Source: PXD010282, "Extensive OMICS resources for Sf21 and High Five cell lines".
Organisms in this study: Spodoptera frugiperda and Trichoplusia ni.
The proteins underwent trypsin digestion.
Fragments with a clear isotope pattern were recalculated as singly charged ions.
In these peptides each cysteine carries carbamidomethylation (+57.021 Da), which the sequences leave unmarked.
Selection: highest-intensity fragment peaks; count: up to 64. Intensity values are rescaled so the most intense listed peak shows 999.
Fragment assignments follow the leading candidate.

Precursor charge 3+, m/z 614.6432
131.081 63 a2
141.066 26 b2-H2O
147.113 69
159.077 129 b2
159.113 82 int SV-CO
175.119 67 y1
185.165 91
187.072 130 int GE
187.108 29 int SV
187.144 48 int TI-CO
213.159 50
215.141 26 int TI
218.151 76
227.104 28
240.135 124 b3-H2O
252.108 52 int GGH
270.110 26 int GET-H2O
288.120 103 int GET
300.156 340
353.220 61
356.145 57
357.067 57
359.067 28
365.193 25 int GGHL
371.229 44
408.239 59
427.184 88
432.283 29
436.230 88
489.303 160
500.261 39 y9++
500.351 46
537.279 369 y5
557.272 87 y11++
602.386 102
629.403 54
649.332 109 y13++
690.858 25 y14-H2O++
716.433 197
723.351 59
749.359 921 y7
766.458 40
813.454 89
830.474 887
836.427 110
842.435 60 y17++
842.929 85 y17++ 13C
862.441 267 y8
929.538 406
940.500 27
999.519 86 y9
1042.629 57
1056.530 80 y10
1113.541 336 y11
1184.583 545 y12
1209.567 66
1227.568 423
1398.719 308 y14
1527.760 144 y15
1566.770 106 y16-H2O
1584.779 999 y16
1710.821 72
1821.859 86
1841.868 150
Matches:
1. ASVGETIAGGHLPDAGFSR | high, 99%
Molecular formula: C79H124N24O27 | Precursor error: +0.5 ppm | Share of listed intensity explained: 57% | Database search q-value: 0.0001 | Protein match: Uncharacterized protein LOC113498627 (LOC113498627, A0A7E5W1L2)